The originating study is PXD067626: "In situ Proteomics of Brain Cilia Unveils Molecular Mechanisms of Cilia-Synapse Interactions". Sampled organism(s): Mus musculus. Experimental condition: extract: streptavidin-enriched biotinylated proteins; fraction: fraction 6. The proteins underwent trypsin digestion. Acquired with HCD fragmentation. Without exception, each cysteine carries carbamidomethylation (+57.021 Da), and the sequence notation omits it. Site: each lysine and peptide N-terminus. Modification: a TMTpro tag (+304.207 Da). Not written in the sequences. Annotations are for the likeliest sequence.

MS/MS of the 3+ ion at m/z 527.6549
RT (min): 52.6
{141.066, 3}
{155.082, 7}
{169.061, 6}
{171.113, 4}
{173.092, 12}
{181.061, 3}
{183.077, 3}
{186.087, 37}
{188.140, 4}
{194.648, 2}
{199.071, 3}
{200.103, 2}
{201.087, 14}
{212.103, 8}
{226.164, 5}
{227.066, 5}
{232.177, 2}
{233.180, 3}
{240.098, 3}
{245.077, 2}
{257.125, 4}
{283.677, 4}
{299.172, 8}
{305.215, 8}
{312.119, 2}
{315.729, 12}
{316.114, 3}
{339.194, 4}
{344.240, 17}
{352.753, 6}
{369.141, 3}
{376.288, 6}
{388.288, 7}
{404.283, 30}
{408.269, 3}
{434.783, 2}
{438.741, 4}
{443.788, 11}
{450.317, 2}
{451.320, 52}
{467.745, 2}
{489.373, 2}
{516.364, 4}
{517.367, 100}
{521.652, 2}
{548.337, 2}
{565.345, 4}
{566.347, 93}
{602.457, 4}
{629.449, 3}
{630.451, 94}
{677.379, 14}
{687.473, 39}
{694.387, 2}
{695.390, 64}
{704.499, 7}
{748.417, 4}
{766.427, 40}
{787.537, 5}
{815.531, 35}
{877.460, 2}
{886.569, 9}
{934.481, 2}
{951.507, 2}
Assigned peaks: 171.113 int LG, 173.092 int AE-28, 183.077 int AE-18, 186.087 int GQ, 200.103 int QA, 201.087 int AE, 226.164 y1^2, 227.066 int ED-18, 245.077 int ED, 257.125 int GQA, 283.677 y2^2, 299.172 int LGQ, 305.215 intact tag, 316.114 int AED, 339.194 y3-18^2, 376.288 a1, 404.283 b1, 438.741 y5-18^2, 451.320 y1, 467.745 y6-17^2, 489.373 a2, 517.367 b2, 521.652 precursor-18^3, 548.337 y2-18, 566.347 y2, 602.457 a3, 630.451 b3, 677.379 y3-18, 687.473 b4, 695.390 y3, 748.417 y4-18, 766.427 y4, 787.537 a5, 815.531 b5, 877.460 y5-17, 886.569 b6, 934.481 y6-17, 951.507 y6
Top candidate: VLLGQAEDK, 99%
Modifications: only the fixed ones; Cleavages seen: 8 of 8; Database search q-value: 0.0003; Protein: Cytoplasmic dynein 1 heavy chain 1 (Dync1h1, Q9JHU4); Residues: 923-931; Organism: Mus musculus; Peptide ends: one end was not made by the enzyme; Residues the ladder does not order: none